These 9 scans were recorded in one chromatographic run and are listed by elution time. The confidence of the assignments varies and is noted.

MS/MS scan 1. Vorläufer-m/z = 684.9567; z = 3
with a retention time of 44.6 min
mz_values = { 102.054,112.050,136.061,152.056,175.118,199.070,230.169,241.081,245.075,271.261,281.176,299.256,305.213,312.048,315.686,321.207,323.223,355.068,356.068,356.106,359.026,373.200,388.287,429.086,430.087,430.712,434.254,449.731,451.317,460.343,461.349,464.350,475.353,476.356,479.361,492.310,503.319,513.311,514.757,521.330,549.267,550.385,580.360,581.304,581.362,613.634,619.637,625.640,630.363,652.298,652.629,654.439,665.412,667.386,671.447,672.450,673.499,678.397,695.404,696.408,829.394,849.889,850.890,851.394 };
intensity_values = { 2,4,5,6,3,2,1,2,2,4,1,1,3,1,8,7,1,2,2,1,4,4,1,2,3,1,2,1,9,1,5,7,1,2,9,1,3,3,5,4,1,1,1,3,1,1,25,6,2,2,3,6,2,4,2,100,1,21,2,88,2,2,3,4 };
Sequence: [TMTpro]-QS[Phospho]EES[Phospho]PADDGELRR
Posterior probability: 55%
Labelled peaks: 315.686 -> y5²⁺, 514.757 -> y9²⁺, 373.200 -> y6²⁺, 175.118 -> y1, 652.629 -> precursor-H3PO4³⁺ isotope, 305.213 -> intact tag, 102.054 -> imm(E), 652.298 -> precursor-H3PO4³⁺, 630.363 -> y5, 549.267 -> y10-H3PO4²⁺, 430.712 -> y7²⁺

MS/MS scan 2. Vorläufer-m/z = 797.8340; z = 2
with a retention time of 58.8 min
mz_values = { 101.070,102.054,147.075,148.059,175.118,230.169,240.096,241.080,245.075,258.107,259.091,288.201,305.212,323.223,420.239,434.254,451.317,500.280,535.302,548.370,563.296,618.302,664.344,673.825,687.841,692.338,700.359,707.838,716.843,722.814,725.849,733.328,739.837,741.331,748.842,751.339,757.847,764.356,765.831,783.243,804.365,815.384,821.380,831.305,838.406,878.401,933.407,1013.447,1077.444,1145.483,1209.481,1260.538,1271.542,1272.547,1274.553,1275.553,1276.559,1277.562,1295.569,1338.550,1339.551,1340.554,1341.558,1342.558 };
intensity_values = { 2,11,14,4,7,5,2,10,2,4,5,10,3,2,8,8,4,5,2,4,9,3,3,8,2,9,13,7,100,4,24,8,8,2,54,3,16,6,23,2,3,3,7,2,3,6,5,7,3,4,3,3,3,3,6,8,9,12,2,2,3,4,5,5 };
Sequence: [TMTpro]-DES[Phospho]DAEM[Oxidation]ELR
Posterior probability: 95%
Labelled peaks: 748.842 -> precursor-H3PO4²⁺, 765.831 -> precursor-CH4SO²⁺, 700.359 -> y6-CH4SO, 102.054 -> imm(E), 288.201 -> y2, 733.328 -> b4-H3PO4, 420.239 -> b1, 175.118 -> y1, 764.356 -> y6, 500.280 -> y4-CH4SO, 933.407 -> b6-H3PO4, 305.212 -> intact tag, 1077.444 -> y9-H3PO4, 618.302 -> b3-H3PO4, 815.384 -> y7-CH4SO, 804.365 -> b5-H3PO4, 1209.481 -> b8-H3PO4, 831.305 -> b4

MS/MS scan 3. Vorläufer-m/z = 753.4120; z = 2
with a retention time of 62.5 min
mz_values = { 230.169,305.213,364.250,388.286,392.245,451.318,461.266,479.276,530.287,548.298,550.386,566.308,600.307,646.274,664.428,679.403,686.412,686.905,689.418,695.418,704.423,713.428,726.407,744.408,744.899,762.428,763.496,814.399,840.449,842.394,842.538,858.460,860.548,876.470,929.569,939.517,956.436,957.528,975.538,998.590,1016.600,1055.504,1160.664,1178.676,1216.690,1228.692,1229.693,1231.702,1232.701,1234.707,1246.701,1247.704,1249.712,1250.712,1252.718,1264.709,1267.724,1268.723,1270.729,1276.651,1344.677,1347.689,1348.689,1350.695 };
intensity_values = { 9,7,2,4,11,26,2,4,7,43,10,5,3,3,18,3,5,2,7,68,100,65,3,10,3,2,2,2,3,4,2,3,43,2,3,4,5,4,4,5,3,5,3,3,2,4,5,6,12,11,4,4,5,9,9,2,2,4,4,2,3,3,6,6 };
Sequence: [TMTpro]-SSS[Phospho]PVNVK[TMTpro]
Posterior probability: 99%
Labelled peaks: 704.423 -> precursor-H3PO4²⁺, 860.548 -> y5, 548.298 -> b3-H3PO4, 451.318 -> y1, 664.428 -> y3, 392.245 -> b1, 744.408 -> precursor-H2O²⁺, 550.386 -> y2, 305.213 -> intact tag, 1055.504 -> b7, 956.436 -> b6, 479.276 -> b2, 957.528 -> b7-H3PO4, 842.394 -> b5, 929.569 -> y6-H3PO4, 1016.600 -> y7-H3PO4, 744.899 -> precursor-NH3²⁺, 858.460 -> b6-H3PO4, 646.274 -> b3, 763.496 -> y4, 814.399 -> a5, 461.266 -> b2-H2O, 364.250 -> a1

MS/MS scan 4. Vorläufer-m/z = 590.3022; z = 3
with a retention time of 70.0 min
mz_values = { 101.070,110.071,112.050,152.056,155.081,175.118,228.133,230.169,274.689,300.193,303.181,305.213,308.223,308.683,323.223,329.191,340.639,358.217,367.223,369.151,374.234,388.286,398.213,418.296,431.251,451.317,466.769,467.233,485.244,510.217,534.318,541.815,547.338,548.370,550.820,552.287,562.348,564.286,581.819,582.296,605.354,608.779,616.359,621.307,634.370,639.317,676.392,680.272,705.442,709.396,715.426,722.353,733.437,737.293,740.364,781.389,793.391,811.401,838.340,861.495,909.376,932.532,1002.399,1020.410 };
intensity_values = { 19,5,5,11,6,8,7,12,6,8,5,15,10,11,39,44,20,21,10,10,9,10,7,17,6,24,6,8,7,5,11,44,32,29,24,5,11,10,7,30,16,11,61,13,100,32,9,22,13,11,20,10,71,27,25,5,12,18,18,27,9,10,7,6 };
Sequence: [TMTpro]-LQSVQATGPSS[Phospho]PGR
Posterior probability: 98%
Labelled peaks: 616.359 -> b3-NH3, 329.191 -> y3, 639.317 -> y7-H3PO4, 582.296 -> y6-H3PO4, 737.293 -> y7, 740.364 -> y8-H3PO4, 680.272 -> y6, 340.639 -> y6²⁺, 715.426 -> b4-NH3, 101.070 -> imm(Q), 811.401 -> y9-H3PO4, 838.340 -> y8, 418.296 -> b1, 305.213 -> intact tag, 369.151 -> y7²⁺, 909.376 -> y9, 175.118 -> y1, 485.244 -> y5-H3PO4, 398.213 -> y4-H3PO4, 1020.410 -> y10-NH3, 510.217 -> y10-H2O²⁺

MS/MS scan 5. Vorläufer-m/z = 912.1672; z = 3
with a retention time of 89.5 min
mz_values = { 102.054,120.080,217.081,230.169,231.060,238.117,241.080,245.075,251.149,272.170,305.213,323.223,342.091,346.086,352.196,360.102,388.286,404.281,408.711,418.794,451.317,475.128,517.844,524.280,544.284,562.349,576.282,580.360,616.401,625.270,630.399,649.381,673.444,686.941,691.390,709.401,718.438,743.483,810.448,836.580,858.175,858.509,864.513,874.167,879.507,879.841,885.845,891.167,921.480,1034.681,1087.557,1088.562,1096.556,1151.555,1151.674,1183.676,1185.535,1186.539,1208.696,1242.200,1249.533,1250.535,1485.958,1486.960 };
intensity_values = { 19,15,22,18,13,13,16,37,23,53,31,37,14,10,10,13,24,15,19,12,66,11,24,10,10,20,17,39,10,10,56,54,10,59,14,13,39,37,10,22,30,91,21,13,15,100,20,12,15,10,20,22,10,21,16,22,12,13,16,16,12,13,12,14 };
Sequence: [TMTpro]-VK[TMTpro]PTPQLLPPTDRPM[Oxidation]S[Phospho]PR
Posterior probability: 70%
Labelled peaks: 686.941 -> b7²⁺, 630.399 -> b6²⁺, 272.170 -> y2, 743.483 -> b8²⁺, 305.213 -> intact tag, 517.844 -> b4²⁺, 836.580 -> b2, 1151.555 -> y10-H3PO4, 576.282 -> y10-H3PO4²⁺, 879.507 -> precursor-H3PO4³⁺, 404.281 -> b1, 1486.960 -> b8 isotope, 1250.535 -> y10 isotope, 1186.539 -> y10-CH4SO isotope, 1485.958 -> b8, 1185.535 -> y10-CH4SO, 418.794 -> b2²⁺, 1249.533 -> y10, 625.270 -> y10²⁺, 1034.681 -> b4

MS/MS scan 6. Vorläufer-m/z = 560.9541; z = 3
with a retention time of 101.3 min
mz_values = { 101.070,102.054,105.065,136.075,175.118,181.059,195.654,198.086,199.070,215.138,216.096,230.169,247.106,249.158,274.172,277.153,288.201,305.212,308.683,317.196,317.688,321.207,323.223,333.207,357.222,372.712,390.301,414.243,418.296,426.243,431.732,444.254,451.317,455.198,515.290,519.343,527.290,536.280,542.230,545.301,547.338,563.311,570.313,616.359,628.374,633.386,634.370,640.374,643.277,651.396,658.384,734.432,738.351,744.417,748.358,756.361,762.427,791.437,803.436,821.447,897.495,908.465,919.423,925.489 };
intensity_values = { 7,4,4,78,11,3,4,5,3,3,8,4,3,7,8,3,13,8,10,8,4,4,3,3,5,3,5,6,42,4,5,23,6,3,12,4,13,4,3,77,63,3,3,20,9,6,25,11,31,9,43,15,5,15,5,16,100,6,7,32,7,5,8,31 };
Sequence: [TMTpro]-LESQYLTSS[Phospho]LR
Posterior probability: 98%
Labelled peaks: 762.427 -> b4, 136.075 -> imm(Y), 545.301 -> y5-H3PO4, 547.338 -> b2, 658.384 -> y6-H3PO4, 418.296 -> b1, 821.447 -> y7-H3PO4, 925.489 -> b5, 643.277 -> y5, 634.370 -> b3, 444.254 -> y4-H3PO4, 616.359 -> b3-H2O, 756.361 -> y6, 744.417 -> b4-H2O, 734.432 -> a4, 288.201 -> y2, 175.118 -> y1, 919.423 -> y7, 305.212 -> intact tag, 216.096 -> int. SQ, 897.495 -> a5, 249.158 -> int. YL-CO, 101.070 -> imm(Q), 390.301 -> a1, 198.086 -> int. SQ-H2O, 357.222 -> y3-H3PO4, 738.351 -> y6-H2O, 908.465 -> b5-NH3, 102.054 -> imm(E), 519.343 -> a2, 542.230 -> y4, 455.198 -> y3, 277.153 -> int. YL, 215.138 -> int. LT

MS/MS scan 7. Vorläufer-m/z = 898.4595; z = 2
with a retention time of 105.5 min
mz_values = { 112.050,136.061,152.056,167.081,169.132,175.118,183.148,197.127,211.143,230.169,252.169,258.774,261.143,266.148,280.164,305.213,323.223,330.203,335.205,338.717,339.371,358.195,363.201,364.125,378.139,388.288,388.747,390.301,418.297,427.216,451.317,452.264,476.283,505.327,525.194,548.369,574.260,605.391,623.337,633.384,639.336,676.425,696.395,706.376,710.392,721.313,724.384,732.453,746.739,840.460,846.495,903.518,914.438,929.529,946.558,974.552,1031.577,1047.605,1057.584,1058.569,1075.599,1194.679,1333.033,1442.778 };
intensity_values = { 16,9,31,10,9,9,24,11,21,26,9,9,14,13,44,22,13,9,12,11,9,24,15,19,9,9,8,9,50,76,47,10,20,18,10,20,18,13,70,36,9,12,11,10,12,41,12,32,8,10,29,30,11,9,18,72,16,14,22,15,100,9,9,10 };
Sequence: [TMTpro]-LSQVNGATPVS[Phospho]PIE
Posterior probability: 99%
Labelled peaks: 1075.599 -> b8, 427.216 -> y4-H3PO4, 974.552 -> b7, 623.337 -> y6-H3PO4, 418.297 -> b1, 721.313 -> y6, 633.384 -> b3, 732.453 -> b4, 903.518 -> b6, 846.495 -> b5, 183.148 -> int. PI-CO, 358.195 -> y3, 305.213 -> intact tag, 1057.584 -> b8-H2O, 211.143 -> int. PI, 364.125 -> int. PVS[Phospho], 946.558 -> a7, 505.327 -> b2, 574.260 -> int. PVS[Phospho]PI, 1058.569 -> b8-NH3, 261.143 -> y2, 1047.605 -> a8, 605.391 -> a3, 724.384 -> y7-H3PO4, 197.127 -> int. PV, 525.194 -> y4, 390.301 -> a1, 169.132 -> int. PV-CO, 378.139 -> int. S[Phospho]PI

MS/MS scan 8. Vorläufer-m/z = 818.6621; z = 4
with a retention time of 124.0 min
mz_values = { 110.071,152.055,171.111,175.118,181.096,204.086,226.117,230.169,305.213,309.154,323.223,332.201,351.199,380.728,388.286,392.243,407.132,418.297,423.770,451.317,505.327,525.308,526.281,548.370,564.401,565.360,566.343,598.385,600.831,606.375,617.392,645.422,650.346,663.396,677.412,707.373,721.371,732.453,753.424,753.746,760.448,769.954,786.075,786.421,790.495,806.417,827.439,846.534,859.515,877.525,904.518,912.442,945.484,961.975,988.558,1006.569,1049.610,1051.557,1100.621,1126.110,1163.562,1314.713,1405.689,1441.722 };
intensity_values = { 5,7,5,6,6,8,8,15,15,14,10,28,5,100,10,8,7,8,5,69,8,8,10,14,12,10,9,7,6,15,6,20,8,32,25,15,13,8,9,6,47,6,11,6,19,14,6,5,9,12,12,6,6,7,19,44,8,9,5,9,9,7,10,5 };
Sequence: [TMTpro]-SLTALSEPQT[Phospho]PGPPGLTTT[Phospho]PTPPDK[TMTpro]
Posterior probability: 35%
Runners-up: [TMTpro]-SLTALSEPQT[Phospho]PGPPGLT[Phospho]TTPTPPDK[TMTpro], 10%; [TMTpro]-SLTALSEPQT[Phospho]PGPPGLTT[Phospho]TPTPPDK[TMTpro], 10%; [TMTpro]-SLTALSEPQTPGPPGLTT[Phospho]T[Phospho]PTPPDK[TMTpro], 10%
Labelled peaks under the best match: 380.728 -> y4²⁺, 451.317 -> y1, 760.448 -> y4, 1006.569 -> b7, 663.396 -> y3, 332.201 -> y3²⁺, 677.412 -> b4, 790.495 -> b5, 988.558 -> b7-H2O, 305.213 -> intact tag, 606.375 -> b3, 309.154 -> int. GPPG, 877.525 -> b6, 566.343 -> y2, 859.515 -> b6-H2O, 505.327 -> b2, 392.243 -> b1, 226.117 -> int. PQ, 407.132 -> int. PQT[Phospho], 1314.713 -> b10-H3PO4, 171.111 -> int. GL

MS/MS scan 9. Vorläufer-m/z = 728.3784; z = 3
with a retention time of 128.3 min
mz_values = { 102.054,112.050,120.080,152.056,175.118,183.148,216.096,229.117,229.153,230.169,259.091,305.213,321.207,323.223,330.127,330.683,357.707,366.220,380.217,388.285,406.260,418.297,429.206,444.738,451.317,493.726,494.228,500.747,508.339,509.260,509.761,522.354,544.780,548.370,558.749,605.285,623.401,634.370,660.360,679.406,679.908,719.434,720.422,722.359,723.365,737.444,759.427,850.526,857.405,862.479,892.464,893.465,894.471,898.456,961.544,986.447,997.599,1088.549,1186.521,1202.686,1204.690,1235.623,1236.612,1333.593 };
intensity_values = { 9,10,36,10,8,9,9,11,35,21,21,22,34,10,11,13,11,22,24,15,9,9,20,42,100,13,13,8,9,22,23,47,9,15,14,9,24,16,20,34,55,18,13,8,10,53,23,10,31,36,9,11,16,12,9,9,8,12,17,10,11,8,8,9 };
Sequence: [TMTpro]-TAS[Phospho]NVEEAFINTAK[TMTpro]
Posterior probability: 95%
Labelled peaks: 451.317 -> y1, 737.444 -> y4, 522.354 -> y2, 120.080 -> imm(F), 857.405 -> b5, 623.401 -> y3, 759.427 -> b5-H3PO4, 305.213 -> intact tag, 660.360 -> b4-H3PO4, 719.434 -> y4-H2O, 1186.521 -> b8, 720.422 -> y4-NH3, 1088.549 -> b8-H3PO4, 330.127 -> int. EEA, 850.526 -> y5, 1333.593 -> b9, 102.054 -> imm(E), 406.260 -> b1, 986.447 -> b6, 997.599 -> y6, 1235.623 -> b9-H3PO4

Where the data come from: Sample conditions: fraction: 1. Digested with trypsin. MS2 fragmentation method: HCD.